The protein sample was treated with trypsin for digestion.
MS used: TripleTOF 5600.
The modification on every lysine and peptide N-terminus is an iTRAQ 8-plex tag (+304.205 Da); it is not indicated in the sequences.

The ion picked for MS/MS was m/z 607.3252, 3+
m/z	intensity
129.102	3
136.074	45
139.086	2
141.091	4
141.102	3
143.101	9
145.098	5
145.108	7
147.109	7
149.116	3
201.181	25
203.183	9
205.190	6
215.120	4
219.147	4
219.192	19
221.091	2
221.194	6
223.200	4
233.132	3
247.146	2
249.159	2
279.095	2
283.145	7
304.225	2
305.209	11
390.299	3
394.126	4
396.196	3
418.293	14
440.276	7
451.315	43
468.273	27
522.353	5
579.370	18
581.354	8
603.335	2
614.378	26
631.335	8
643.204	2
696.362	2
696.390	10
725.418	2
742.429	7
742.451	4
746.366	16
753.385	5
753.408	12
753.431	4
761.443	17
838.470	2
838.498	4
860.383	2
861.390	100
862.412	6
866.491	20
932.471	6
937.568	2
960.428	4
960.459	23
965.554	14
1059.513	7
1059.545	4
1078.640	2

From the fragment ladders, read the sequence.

The precursor at m/z 607.3252, charge 3+, has a neutral mass of 1818.954 Da.

The y series goes from the C-terminus, and its starting value is water plus a proton (19.018):
y1 451.315: +432.297 = K(+304.21)
y2 614.378: +163.063 = Y
y3 761.443: +147.065 = F
From the last y ion to the intact peptide (MH+): 1058.52 = an unassigned stretch

b-ion ladder, read starting at the N-terminus, from a single proton (1.007):
b1 468.273: +467.266 = Y with the terminal +304.21
b2 631.335: +163.062 = Y
b3 746.366: +115.031 = D
b4 861.390: +115.024 = D
b5 960.459: +99.069 = V
b6 1059.513: +99.054 = V
Spacing between the final b ion and MH+ minus water: 742.44 = an unassigned stretch

Matched to YYDDVVFYK, 1818.965 Da calc.

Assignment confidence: 99%
Labelled peaks: Imm-Y at 136.07 | int. YD at 279.10 | tag ion at 305.21 | int. YDD at 394.13 | a1 at 440.28 | y1 at 451.32 | b1 at 468.27 | a2 at 603.34 | y2 at 614.38 | b2 at 631.34 | b3 at 746.37 | y3 at 761.44 | b4 at 861.39 | b5 at 960.46 | b6 at 1059.51